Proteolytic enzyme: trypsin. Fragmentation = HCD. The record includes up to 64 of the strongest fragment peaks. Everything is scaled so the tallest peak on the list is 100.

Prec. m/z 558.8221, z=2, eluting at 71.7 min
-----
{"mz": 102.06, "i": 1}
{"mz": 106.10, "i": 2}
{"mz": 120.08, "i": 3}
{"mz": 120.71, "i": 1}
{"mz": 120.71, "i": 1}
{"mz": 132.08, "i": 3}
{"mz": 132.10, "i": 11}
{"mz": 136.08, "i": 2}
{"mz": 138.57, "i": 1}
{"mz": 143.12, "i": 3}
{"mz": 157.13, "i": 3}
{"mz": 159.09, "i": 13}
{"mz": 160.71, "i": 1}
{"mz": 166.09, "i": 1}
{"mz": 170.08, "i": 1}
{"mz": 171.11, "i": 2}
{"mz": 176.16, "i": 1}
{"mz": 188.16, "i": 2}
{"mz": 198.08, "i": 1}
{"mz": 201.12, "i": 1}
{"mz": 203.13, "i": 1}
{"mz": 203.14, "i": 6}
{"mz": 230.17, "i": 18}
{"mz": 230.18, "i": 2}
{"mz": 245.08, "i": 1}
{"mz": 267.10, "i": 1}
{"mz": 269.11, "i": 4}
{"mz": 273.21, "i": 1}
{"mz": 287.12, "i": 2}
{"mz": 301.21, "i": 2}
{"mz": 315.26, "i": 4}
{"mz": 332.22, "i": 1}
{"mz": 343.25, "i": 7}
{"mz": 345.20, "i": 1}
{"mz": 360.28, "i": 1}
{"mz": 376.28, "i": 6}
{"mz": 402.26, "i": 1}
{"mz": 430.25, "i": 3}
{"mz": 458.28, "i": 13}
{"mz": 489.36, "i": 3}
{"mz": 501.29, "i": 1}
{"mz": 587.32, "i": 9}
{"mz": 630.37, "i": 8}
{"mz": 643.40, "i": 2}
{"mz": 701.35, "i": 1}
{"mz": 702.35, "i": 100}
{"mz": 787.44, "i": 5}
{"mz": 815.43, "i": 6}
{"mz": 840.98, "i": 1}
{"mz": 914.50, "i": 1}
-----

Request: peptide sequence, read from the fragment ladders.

The precursor has m/z 558.8221 and charge 2+, which gives a neutral mass of 1115.630 Da.

The b-ion series, read from the N-terminus, with a start of 1.007 (one proton):
b1 343.25: +342.24 = L/I with the terminal +229.16
b2 458.28: +115.03 = D
b3 587.32: +129.04 = E
b4 702.35: +115.03 = D
b5 815.43: +113.08 = L/I
b6 914.50: +99.07 = V
From: last b ion; to: whole peptide (MH+ - H2O); difference: 184.13 = tentatively A + L/I, order unknown

Reading, N- to C-terminus: (tmt)-LDEDLV<gap 184.13> (unresolved stretches are given as masses). L = Leu or Ile.

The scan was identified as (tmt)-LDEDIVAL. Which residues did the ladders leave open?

AL accounts for the 184.13 gap (calc. 184.121).
Calculated mass 1115.628 Da; observed 1115.630 Da.

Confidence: 99%
Annotation: imm E (102.06), y1 (132.10), VA-CO internal (143.12), VA internal (171.11), y2 (203.14), intact tag (230.17), DE internal (245.08), a1 (315.26), b1 (343.25), b2 (458.28), b3 (587.32), b4 (702.35), a5 (787.44), b5 (815.43), b6 (914.50)